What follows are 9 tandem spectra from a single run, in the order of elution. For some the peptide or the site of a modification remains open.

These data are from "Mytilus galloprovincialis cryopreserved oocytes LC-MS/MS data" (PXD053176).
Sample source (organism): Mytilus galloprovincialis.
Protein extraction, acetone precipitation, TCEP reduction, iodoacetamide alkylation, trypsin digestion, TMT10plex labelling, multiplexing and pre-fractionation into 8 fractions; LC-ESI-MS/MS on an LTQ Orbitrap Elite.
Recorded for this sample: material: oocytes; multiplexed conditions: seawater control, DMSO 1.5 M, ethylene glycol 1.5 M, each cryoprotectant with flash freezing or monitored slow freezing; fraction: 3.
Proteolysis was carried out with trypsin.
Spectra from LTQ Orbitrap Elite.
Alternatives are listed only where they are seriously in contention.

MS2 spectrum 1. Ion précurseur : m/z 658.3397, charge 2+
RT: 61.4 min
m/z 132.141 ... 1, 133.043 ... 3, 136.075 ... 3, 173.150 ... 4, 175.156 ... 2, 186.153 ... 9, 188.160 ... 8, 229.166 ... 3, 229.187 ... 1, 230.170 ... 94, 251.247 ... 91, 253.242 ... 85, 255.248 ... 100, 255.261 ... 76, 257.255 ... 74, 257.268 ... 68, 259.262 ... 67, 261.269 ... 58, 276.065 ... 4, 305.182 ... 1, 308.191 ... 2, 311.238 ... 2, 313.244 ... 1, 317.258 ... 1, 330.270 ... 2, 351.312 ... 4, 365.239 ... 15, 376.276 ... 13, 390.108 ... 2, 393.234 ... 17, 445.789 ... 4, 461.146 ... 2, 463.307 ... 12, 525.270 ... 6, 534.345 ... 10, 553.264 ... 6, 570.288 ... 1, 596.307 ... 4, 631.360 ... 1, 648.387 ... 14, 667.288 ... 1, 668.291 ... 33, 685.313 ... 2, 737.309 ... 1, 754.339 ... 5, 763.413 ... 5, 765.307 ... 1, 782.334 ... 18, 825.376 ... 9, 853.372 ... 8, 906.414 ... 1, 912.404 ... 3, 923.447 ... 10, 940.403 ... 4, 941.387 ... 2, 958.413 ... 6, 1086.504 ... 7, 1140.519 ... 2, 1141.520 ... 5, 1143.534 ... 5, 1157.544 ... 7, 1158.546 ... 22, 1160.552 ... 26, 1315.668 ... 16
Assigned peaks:
133.04  imm C(cam)
136.08  imm Y
230.17  whole tag
365.24  a1
376.28  y1
393.23  b1
463.31  y2
525.27  a2
553.26  b2
596.31  a3
763.41  y5
825.38  a5
853.37  b5
906.41  y6-NH3
912.40  a6
923.45  y6
940.40  b6
1315.67  p
Match: [+229.1629]-YC[+57.0215]ANDSK[+229.1629] (80%)

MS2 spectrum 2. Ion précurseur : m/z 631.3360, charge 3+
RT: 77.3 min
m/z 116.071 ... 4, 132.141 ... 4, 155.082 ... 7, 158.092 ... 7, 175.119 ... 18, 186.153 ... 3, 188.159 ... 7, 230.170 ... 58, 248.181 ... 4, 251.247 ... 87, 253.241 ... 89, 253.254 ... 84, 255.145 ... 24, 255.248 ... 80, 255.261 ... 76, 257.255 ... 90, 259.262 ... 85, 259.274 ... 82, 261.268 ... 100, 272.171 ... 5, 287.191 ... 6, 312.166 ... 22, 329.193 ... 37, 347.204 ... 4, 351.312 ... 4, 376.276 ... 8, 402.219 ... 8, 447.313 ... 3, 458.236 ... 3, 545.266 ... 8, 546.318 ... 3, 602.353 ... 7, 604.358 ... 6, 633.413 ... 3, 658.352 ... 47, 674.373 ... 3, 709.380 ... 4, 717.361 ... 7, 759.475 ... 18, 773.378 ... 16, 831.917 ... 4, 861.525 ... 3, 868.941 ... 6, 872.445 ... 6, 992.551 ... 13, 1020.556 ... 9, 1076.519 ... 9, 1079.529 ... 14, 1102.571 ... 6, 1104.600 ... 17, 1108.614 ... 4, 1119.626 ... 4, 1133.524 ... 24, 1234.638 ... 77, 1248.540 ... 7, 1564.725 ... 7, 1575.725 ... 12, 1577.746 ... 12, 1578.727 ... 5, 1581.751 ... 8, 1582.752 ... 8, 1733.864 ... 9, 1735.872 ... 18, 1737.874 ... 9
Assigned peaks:
158.09  y1-NH3
175.12  y1
230.17  whole tag
255.15  y2-NH3
272.17  y2
287.19  b1
312.17  y3-NH3
329.19  y3
458.24  y4
545.27  y5
658.35  y6
674.37  b8²⁺
759.48  b3
773.38  y7
872.45  y8
1020.56  b5
1119.63  b6
1133.52  y10
1234.64  b7
1248.54  y11
Match: [+229.1629]-GK[+229.1629]DC[+57.0215]TVDISEGPR (99%)

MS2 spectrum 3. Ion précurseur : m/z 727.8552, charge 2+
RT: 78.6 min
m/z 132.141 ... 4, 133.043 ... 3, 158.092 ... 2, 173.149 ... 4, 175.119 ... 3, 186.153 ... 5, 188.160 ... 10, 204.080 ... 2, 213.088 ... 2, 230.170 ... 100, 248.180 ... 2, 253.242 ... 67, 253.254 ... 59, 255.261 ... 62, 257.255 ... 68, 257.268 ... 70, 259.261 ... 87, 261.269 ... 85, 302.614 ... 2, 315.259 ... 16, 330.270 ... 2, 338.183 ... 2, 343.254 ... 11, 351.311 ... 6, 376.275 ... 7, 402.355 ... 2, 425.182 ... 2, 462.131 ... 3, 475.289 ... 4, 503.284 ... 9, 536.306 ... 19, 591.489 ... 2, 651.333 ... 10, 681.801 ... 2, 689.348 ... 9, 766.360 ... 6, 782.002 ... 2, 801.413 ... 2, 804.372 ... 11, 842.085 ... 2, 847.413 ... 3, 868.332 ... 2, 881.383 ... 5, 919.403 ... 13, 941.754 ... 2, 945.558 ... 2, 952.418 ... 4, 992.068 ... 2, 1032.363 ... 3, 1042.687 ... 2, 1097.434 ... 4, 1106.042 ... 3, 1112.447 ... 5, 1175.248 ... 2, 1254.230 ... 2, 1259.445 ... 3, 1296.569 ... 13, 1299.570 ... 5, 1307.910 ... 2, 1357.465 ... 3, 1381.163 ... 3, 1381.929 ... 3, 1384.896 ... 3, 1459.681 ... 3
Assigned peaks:
133.04  imm C(cam)
230.17  whole tag
315.26  a1
343.25  b1
376.28  y1
475.29  a2
503.28  b2
536.31  y2
651.33  y3
689.35  b4
766.36  y4
804.37  b5
881.38  y5
919.40  b6
952.42  y6
1112.45  y7
Match: [+229.1629]-LC[+57.0215]ADDDC[+57.0215]K[+229.1629] (99%)

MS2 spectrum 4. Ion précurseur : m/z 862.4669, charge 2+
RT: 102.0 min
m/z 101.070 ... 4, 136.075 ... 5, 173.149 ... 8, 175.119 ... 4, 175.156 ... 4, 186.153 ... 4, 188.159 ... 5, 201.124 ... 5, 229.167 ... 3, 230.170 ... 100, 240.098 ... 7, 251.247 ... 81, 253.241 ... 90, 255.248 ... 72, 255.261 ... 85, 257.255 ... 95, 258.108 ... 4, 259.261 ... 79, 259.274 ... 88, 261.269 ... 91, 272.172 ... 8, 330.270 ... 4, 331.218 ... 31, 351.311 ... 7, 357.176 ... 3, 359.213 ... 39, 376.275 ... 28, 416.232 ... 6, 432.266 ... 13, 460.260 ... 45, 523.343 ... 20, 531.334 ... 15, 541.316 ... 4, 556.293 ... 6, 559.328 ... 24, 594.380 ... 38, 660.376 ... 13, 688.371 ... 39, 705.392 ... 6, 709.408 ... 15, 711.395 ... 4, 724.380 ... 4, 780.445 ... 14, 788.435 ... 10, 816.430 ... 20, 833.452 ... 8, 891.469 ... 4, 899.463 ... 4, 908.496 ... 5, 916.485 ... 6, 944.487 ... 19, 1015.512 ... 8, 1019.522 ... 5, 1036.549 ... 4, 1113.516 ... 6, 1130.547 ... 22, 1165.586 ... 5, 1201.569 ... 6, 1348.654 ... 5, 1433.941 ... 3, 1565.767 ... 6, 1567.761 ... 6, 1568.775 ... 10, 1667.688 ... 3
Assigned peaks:
101.07  imm Q
230.17  whole tag
258.11  int(ADA)
331.22  a1
357.18  int(VEQ)
359.21  b1
376.28  y1
432.27  a2
460.26  b2
523.34  y2
531.33  a3
541.32  b3-H2O
559.33  b3
594.38  y3
660.38  a4
688.37  b4
709.41  y4
780.45  y5
788.44  a5
816.43  b5
891.47  y6-NH3
908.50  y6
944.49  b6
1036.55  y7
1113.52  b8-NH3
1130.55  b8
1348.65  b10
Match: [+229.1629]-ETVEQQADAFK[+229.1629] (99%)

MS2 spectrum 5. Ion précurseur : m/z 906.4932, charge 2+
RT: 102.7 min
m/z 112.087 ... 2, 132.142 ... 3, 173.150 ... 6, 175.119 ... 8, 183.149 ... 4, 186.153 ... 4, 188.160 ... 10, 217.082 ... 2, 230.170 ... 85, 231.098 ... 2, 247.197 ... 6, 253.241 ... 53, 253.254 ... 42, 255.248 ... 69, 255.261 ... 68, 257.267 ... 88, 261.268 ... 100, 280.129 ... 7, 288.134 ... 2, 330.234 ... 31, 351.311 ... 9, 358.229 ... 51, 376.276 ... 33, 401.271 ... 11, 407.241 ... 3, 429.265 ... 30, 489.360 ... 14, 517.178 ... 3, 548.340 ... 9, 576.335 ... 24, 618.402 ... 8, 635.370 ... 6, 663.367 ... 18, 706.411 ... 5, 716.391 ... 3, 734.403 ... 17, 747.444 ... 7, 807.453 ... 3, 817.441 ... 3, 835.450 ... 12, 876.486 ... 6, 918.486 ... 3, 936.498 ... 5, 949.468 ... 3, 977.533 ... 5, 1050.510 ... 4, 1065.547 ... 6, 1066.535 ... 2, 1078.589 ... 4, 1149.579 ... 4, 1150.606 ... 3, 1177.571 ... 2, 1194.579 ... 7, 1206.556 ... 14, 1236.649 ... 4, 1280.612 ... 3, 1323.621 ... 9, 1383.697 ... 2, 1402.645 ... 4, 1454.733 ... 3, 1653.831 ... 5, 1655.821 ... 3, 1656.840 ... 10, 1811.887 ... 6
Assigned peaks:
230.17  whole tag
330.23  a1
358.23  b1
376.28  y1
401.27  a2
429.27  b2
489.36  y2
548.34  a3
576.34  b3
618.40  y3
635.37  a4
663.37  b4
706.41  a5
716.39  b5-H2O
734.40  b5
747.44  y4
807.45  a6
817.44  b6-H2O
835.45  b6
876.49  y5
918.49  b7-H2O
936.50  b7
977.53  y6
1065.55  b8
1078.59  y7
1194.58  b9
1236.65  y9
1323.62  b10
Match: [+229.1629]-QAFSATTEEEIK[+229.1629] (99%)

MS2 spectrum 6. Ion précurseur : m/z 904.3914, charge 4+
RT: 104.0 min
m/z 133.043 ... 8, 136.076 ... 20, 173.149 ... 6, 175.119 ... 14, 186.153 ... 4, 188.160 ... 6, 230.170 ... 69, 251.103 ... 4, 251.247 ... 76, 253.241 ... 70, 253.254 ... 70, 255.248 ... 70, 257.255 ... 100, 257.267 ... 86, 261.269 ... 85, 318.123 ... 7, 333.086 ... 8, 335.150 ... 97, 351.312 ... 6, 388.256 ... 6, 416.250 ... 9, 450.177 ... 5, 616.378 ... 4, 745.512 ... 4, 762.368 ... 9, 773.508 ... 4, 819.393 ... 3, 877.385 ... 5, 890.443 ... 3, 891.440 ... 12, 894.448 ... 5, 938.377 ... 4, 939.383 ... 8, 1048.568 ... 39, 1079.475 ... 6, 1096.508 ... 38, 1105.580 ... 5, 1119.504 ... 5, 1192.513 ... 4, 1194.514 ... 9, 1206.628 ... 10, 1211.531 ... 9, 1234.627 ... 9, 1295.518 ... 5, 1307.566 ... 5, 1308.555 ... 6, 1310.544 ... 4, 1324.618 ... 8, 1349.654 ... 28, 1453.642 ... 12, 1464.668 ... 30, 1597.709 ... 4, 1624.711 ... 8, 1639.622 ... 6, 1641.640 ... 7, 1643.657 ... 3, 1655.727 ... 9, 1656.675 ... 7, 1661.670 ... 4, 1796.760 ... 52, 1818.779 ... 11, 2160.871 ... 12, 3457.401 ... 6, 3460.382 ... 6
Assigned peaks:
133.04  imm C(cam)
136.08  imm Y
175.12  y1
230.17  whole tag
318.12  y2-NH3
333.09  int(C[+57.0215]DG)
335.15  y2
388.26  a1
416.25  b1
450.18  y3
745.51  a2
762.37  int(DC[+57.0215]EK[+229.1629])
773.51  b2
1048.57  b4
1079.48  y6-NH3
1096.51  y6
1105.58  b5
1194.51  y7-NH3
1206.63  a6
1211.53  y7
1234.63  b6
1324.62  y8
1349.65  b7
1464.67  b8
1624.71  b9
1655.73  y11
1796.76  b11
1818.78  y12
Match: [+229.1629]-WK[+229.1629]C[+57.0215]DGEDDC[+57.0215]GDYSDEIDC[+57.0215]EK[+229.1629]DC[+57.0215]R (99%)

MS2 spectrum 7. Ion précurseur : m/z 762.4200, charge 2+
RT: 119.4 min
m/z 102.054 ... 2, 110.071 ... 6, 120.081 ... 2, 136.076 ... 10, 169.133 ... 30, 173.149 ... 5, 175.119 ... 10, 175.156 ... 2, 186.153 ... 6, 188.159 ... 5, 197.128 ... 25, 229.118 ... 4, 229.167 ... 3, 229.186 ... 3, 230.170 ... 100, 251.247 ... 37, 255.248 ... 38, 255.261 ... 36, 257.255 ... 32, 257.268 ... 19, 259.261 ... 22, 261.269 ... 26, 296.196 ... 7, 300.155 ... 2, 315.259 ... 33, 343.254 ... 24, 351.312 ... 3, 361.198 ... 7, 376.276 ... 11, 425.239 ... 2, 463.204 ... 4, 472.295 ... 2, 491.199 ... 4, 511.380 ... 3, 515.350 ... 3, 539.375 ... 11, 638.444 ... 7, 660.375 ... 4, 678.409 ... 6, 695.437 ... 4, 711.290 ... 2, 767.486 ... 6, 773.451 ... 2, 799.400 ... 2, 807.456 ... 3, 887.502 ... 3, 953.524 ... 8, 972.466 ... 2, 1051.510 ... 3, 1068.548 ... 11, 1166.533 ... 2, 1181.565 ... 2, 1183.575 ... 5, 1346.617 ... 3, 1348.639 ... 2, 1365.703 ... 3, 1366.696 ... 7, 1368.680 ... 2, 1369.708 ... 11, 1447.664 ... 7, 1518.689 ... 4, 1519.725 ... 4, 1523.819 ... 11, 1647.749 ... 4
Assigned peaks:
102.05  imm E
136.08  imm Y
175.12  y1
230.17  whole tag
315.26  a1
343.25  b1
472.30  b2
660.38  b4
887.50  b6
1523.82  p
Match: [+229.1629]-LESTLNYGLER (90%)

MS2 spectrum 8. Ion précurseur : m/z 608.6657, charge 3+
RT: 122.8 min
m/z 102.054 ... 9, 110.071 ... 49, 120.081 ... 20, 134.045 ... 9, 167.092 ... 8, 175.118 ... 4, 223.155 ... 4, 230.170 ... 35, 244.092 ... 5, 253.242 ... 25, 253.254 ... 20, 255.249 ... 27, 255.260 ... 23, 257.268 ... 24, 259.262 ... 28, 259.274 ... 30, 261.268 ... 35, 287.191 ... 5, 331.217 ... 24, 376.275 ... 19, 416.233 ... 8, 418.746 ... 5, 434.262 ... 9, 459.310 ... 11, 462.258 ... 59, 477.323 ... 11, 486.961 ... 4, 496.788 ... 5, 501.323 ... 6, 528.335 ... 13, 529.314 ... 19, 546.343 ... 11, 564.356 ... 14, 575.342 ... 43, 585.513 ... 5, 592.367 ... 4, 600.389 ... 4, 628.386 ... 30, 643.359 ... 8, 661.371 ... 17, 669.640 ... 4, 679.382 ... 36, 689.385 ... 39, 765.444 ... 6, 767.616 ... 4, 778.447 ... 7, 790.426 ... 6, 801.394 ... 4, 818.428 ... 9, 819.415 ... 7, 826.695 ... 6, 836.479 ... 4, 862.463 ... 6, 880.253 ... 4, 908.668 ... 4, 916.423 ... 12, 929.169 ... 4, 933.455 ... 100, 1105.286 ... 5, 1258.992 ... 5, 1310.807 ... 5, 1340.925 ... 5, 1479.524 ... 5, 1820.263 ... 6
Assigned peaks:
102.05  imm E
230.17  whole tag
244.09  int(NE)
331.22  b1
376.28  y1
434.26  a2
459.31  y2-H2O
462.26  b2
477.32  y2
546.34  y3-H2O
564.36  y3
575.34  b3
661.37  y4-H2O
679.38  y4
689.39  b4
778.45  y5
801.39  b5-NH3
818.43  b5
916.42  b6-NH3
933.46  b6
Match: [+229.1629]-TMLNEDLVDSTK[+229.1629] (99%)

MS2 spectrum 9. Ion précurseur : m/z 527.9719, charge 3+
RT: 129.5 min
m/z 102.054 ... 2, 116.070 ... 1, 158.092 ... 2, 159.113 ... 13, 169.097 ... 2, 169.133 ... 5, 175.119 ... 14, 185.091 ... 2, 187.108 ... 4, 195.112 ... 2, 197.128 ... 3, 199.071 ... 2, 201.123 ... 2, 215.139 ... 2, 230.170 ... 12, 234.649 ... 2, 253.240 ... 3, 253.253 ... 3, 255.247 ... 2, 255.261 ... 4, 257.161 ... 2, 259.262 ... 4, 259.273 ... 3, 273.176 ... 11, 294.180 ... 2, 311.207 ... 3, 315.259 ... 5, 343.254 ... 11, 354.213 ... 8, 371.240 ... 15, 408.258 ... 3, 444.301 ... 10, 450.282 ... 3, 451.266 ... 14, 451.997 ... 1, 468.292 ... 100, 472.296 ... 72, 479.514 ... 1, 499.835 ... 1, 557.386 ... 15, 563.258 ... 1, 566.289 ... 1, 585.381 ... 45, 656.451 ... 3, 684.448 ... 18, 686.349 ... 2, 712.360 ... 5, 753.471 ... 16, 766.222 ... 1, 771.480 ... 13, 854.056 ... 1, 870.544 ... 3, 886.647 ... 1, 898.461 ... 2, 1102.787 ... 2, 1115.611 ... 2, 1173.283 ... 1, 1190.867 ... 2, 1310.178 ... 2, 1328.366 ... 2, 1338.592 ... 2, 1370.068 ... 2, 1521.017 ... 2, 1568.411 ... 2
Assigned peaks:
102.05  imm E
158.09  y1-NH3
159.11  int(VS-CO)
169.10  int(VS-H2O)
169.13  int(PV-CO)
175.12  y1
187.11  int(VS)
195.11  int(PP)
197.13  int(PV)
230.17  whole tag
234.65  y4²⁺
257.16  y2-NH3
294.18  int(PPV)
315.26  a1
343.25  b1
354.21  y3-NH3
371.24  y3
444.30  a2
450.28  y4-H2O
451.27  y4-NH3
468.29  y4
472.30  b2
557.39  a3
566.29  y5-NH3
585.38  b3
656.45  a4
684.45  b4
712.36  y6
753.47  b5-H2O
771.48  b5
870.54  b6
898.46  y8
Match: [+229.1629]-LEIVSVEDPPVR (99%)